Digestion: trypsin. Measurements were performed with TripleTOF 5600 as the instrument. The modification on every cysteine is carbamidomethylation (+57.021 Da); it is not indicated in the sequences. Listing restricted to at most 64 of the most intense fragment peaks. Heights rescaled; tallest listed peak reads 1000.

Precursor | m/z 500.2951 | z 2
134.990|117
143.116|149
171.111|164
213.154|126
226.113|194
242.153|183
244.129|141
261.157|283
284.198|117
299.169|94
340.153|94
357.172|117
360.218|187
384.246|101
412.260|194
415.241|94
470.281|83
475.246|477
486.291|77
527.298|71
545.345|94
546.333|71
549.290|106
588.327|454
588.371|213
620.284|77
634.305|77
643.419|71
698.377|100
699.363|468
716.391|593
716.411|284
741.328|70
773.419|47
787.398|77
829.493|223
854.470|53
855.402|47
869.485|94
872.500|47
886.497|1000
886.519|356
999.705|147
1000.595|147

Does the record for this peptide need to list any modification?
No, none to report.

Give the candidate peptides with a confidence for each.
IGIQIDVNK
Estimated confidence: 0.99

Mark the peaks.
a2 = 143.116, b2 = 171.111, y2-NH3 = 244.129, y2 = 261.157, b3 = 284.198, internal GIQ = 299.169, y3 = 360.218, b4 = 412.260, y7^2 = 415.241, y4 = 475.246, y5 = 588.327, y6-H2O = 698.377, y6-NH3 = 699.363, y6 = 716.391, y7 = 829.493, y8-NH3 = 869.485, y8 = 886.497